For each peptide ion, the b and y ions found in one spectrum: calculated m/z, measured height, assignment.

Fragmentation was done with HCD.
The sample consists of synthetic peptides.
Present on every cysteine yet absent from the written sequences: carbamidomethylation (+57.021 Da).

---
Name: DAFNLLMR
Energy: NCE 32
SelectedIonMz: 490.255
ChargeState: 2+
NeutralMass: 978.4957
data:
  175.119: 55  # y1
  187.071: 34  # b2
  306.159: 34  # y2
  334.140: 10  # b3
  419.243: 68  # y3
  532.328: 59  # y4
  646.370: 100  # y5
  793.439: 53  # y6

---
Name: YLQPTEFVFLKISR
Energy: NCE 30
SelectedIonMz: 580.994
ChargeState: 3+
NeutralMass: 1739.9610
data:
  175.119: 3  # y1
  252.169: 1  # y4++
  262.151: 6  # y2
  277.155: 21  # b2
  308.711: 2  # y5++
  375.235: 7  # y3
  382.245: 4  # y6++
  405.213: 8  # b3
  431.779: 5  # y7++
  503.330: 10  # y4
  505.313: 11  # y8++
  569.835: 7  # y9++
  616.414: 9  # y5
  620.358: 18  # y10++
  668.885: 100  # y11++
  732.914: 4  # y12++
  763.482: 25  # y6
  862.551: 13  # y7
  1009.619: 12  # y8
  1138.662: 6  # y9
  1239.710: 5  # y10
  1336.762: 2  # y11

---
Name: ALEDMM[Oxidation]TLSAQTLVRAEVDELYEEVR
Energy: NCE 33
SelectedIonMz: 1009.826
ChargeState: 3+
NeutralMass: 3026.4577
data:
  175.119: 13  # y1
  185.128: 40  # b2
  274.187: 18  # y2
  314.171: 8  # b3
  403.230: 8  # y3
  429.198: 19  # b4
  560.238: 5  # b5
  695.336: 3  # y5
  707.274: 2  # b6
  754.373: 11  # y12++
  803.907: 5  # y13++
  860.449: 7  # y14++
  910.973: 15  # y15++
  937.463: 24  # y7
  975.002: 18  # y16++
  1010.521: 46  # y17++
  1046.008: 3  # b19++
  1052.490: 5  # y8
  1054.037: 100  # y18++
  1110.579: 51  # y19++
  1151.558: 5  # y9
  1161.103: 75  # y20++
  1234.620: 24  # y21++
  1280.600: 2  # y10
  1300.141: 9  # y22++
  1351.638: 6  # y11
  1357.654: 13  # y23++
  1422.176: 8  # y24++

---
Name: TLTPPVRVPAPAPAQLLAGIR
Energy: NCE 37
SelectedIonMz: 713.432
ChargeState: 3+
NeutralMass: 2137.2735
data:
  175.119: 12  # y1
  215.139: 45  # b2
  288.203: 1  # y2
  316.187: 11  # b3
  345.224: 12  # y3
  385.748: 2  # y7++
  416.262: 15  # y4
  469.793: 16  # y9++
  529.346: 21  # y5
  553.838: 1  # y11++
  642.430: 20  # y6
  765.462: 2  # b7
  765.467: 2  # y15++
  770.488: 22  # y7
  815.002: 2  # y16++
  841.525: 21  # y8
  863.528: 44  # y17++
  864.530: 12  # b8
  912.054: 100  # y18++
  938.578: 53  # y9
  962.578: 29  # y19++
  1009.615: 6  # y10
  1032.620: 7  # b10
  1106.668: 9  # y11
  1200.710: 7  # b12
  1274.758: 14  # y13
  1373.826: 4  # y14

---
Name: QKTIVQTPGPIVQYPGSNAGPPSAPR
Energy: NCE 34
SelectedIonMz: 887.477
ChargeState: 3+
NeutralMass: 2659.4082
data:
  172.108: 1  # y3++
  175.119: 3  # y1
  257.161: 2  # b2
  272.172: 9  # y2
  312.677: 4  # y6++
  343.209: 4  # y3
  358.208: 3  # b3
  430.241: 2  # y4
  471.293: 2  # b4
  477.274: 1  # b9++
  525.801: 4  # b10++
  527.294: 8  # y5
  554.281: 24  # y12++
  570.361: 4  # b5
  582.343: 5  # b11++
  624.346: 23  # y6
  631.877: 1  # b12++
  635.812: 6  # y13++
  681.368: 34  # y7
  695.906: 1  # b13++
  698.420: 3  # b6
  752.405: 12  # y8
  799.467: 9  # b7
  866.448: 8  # y9
  931.481: 2  # y19++
  953.480: 9  # y10
  982.005: 1  # y20++
  1010.501: 17  # y11
  1107.554: 100  # y12
  1163.678: 3  # b11
  1262.747: 4  # b12
  1270.617: 17  # y13
  1390.805: 2  # b13
  1398.676: 9  # y14
  1497.745: 4  # y15
  1553.869: 1  # b14

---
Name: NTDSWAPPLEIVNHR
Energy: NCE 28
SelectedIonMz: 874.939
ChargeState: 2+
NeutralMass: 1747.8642
data:
  175.119: 3  # y1
  216.098: 5  # b2
  312.178: 2  # y2
  331.125: 2  # b3
  418.157: 7  # b4
  426.221: 4  # y3
  489.280: 1  # y8++
  525.289: 3  # y4
  537.806: 36  # y9++
  573.325: 3  # y10++
  604.236: 3  # b5
  638.373: 3  # y5
  666.365: 1  # y11++
  675.273: 11  # b6
  709.881: 3  # y12++
  767.416: 3  # y6
  880.500: 1  # y7
  977.553: 9  # y8
  1074.605: 100  # y9
  1145.643: 22  # y10
  1331.722: 4  # y11
  1418.754: 2  # y12
  1533.781: 1  # y13

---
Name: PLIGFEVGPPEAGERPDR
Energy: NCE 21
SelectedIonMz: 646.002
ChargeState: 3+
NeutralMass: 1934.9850
data:
  211.144: 50  # b2
  324.228: 20  # b3
  381.250: 14  # b4
  562.278: 35  # y10++
  590.789: 64  # y11++
  640.323: 92  # y12++
  657.361: 13  # b6
  704.844: 46  # y13++
  756.429: 14  # b7
  778.379: 17  # y14++
  806.889: 100  # y15++
  813.451: 13  # b8
  863.431: 95  # y16++

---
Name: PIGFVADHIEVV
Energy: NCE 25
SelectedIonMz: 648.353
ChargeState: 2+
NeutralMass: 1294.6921
data:
  118.086: 5  # y1
  211.144: 29  # b2
  217.155: 14  # y2
  268.166: 8  # b3
  346.197: 4  # y3
  415.234: 11  # b4
  419.216: 8  # b8++
  459.281: 1  # y4
  475.758: 9  # b9++
  514.302: 7  # b5
  540.280: 100  # b10++
  585.340: 2  # b6
  589.814: 84  # b11++
  596.340: 3  # y5
  599.827: 1  # y11++
  700.366: 2  # b7
  711.367: 2  # y6
  782.404: 7  # y7
  837.425: 6  # b8
  881.473: 7  # y8
  950.509: 7  # b9
  1028.541: 2  # y9
  1079.552: 14  # b10
  1085.563: 30  # y10
  1178.620: 3  # b11
  1198.647: 4  # y11

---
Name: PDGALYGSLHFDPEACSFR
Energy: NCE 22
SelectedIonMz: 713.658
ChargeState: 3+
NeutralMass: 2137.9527
data:
  175.119: 5  # y1
  213.087: 44  # b2
  270.108: 18  # b3
  341.146: 48  # b4
  433.695: 31  # y7++
  454.230: 37  # b5
  506.248: 34  # b10++
  579.783: 24  # b11++
  617.293: 25  # b6
  633.272: 22  # y10++
  637.296: 100  # b12++
  640.287: 9  # y5
  689.814: 7  # y11++
  750.344: 7  # b14++
  761.841: 60  # y13++
  843.372: 95  # y14++
  866.383: 60  # y7
  899.914: 55  # y15++
  935.433: 13  # y16++
  963.944: 63  # y17++
  981.409: 15  # y8
  1021.457: 54  # y18++
  1128.478: 18  # y9

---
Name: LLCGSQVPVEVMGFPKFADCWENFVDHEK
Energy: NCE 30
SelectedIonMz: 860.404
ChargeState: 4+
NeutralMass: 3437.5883
data:
  147.113: 36  # y1
  227.175: 100  # b2
  276.155: 14  # y2
  387.206: 24  # b3
  413.214: 53  # y3
  528.241: 37  # y4
  531.260: 10  # b5
  602.275: 10  # y9++
  627.310: 26  # y5
  659.318: 15  # b6
  758.387: 40  # b7
  774.378: 34  # y6
  888.421: 35  # y7
  894.410: 33  # y22+++
  961.431: 55  # y15++
  1017.464: 24  # y8
  1063.475: 46  # y17++
  1083.550: 17  # b10
  1128.996: 24  # y18++
  1178.530: 18  # y19++
  1243.051: 33  # y20++
  1292.585: 17  # y21++
  1333.116: 16  # b23++
  1341.112: 70  # y22++

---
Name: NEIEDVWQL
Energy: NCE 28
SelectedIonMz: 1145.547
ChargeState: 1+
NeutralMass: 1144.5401
data:
  244.093: 50  # b2
  260.160: 20  # y2
  357.177: 59  # b3
  446.240: 31  # y3
  601.246: 100  # b5
  700.315: 87  # b6
  886.394: 51  # b7
  1014.453: 20  # b8